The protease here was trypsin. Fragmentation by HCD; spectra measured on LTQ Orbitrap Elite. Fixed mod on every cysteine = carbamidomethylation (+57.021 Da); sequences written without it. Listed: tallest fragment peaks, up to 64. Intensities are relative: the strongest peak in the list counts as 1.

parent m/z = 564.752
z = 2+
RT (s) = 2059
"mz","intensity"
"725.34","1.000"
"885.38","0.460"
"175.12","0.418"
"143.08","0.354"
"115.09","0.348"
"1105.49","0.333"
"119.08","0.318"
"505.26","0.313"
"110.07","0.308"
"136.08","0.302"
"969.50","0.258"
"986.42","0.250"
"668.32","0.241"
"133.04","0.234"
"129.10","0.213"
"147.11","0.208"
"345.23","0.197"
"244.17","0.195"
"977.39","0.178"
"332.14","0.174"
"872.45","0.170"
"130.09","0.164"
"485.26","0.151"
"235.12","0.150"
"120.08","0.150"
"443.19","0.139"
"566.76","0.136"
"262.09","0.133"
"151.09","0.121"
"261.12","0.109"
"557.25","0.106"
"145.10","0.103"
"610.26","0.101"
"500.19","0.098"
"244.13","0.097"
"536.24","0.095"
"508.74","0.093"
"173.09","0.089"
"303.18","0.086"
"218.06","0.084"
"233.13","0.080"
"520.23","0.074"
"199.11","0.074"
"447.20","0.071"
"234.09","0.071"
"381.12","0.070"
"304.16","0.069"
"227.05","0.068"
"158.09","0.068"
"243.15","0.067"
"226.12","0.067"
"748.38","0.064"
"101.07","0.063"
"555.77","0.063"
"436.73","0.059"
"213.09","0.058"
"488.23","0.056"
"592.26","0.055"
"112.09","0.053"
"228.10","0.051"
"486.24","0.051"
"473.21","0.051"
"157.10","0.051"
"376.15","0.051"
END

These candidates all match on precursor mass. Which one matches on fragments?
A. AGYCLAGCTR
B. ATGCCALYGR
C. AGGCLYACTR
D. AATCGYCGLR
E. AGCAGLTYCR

The answer is D. Ion matches (b and y): 1 for A, 2 for B, 1 for C, 10 for D and 1 for E.

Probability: 99%
Peak annotations:
* 725.34 = y6
* 885.38 = y7
* 175.12 = y1
* 143.08 = b2
* 115.09 = a2
* 505.26 = y4
* 136.08 = Imm-Y
* 986.42 = y8
* 668.32 = y5
* 133.04 = Imm-C(cam)
* 345.23 = y3
* 443.19 = y7^2
* 262.09 = TC internal
* 145.10 = AT-28 internal
* 244.13 = b3
* 173.09 = AT internal
* 218.06 = CG internal
* 520.23 = y9-18^2
* 234.09 = TC-28 internal
* 381.12 = CGY internal
* 158.09 = y1-17
* 226.12 = b3-18
* 488.23 = y4-17
* 112.09 = Imm-R-17
Probable second peptide in the scan: HPDPYIPPCRPGGTK (3+), giving y1 147.11, b2 235.12, b4 447.20, b5 610.26, y8 872.45, y9 969.50